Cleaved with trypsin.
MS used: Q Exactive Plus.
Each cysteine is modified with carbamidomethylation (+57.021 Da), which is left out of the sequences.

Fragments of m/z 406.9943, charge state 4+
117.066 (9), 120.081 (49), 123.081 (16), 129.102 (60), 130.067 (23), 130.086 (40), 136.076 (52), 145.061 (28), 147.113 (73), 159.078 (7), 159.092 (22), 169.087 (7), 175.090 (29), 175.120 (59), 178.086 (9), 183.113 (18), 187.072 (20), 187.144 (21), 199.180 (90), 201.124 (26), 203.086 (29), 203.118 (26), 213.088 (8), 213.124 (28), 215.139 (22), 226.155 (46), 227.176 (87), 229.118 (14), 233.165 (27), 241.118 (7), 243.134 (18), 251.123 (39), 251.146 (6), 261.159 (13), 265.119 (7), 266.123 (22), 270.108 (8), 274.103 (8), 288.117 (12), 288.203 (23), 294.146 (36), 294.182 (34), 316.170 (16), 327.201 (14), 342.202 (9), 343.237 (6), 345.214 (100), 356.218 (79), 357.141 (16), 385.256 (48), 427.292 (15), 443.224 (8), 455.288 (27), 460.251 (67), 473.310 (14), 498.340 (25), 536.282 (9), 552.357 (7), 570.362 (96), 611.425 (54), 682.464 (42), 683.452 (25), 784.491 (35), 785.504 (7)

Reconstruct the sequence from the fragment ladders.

The precursor sits at m/z 406.9943 with charge 4+, so the neutral mass is 1623.948 Da.

y series, C-terminal residue first, counted from water plus a proton (19.018):
y1 147.113: +128.095 = K
y3 345.214: +198.101 = a gap that may be P + T (this step gives no order)
y4 473.310: +128.096 = K
y5 570.362: +97.052 = P
y6 683.452: +113.090 = L/I
y7 784.491: +101.039 = T
Final y -> MH+: 840.46 = a gap (residues unknown)

b series read N-terminus first; origin at a proton (1.007):
b2 227.176: +226.169 = possibly L/I + L/I
b3 356.218: +129.042 = E
b4 455.288: +99.070 = V

From b 455.288, y 784.491 and the neutral mass: 386.18 = a gap (residues unknown)

That gives <226.169>EV<386.18>TLPK<198.101>K; these steps do not settle the rest. Mass does not tell L from I, so L stands for either.

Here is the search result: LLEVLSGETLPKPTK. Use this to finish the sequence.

Gap 226.169 -> LL (226.168)
Gap 386.18 -> LSGE (386.180)
Gap 198.101 -> PT (198.100)
Whole peptide: calculated 1623.945 Da, measured 1623.948.

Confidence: almost certain
Labelled peaks:
y1-H2O: 129.102
y1-NH3: 130.086
y1: 147.113
a2: 199.180
b2: 227.176
int GET-H2O: 270.108
int SGE: 274.103
int GET: 288.117
y3-H2O: 327.201
int LEV: 342.202
y3: 345.214
b3: 356.218
a4: 427.292
b4: 455.288
y4: 473.310
y5-H2O: 552.357
y5: 570.362
y6: 683.452
y7: 784.491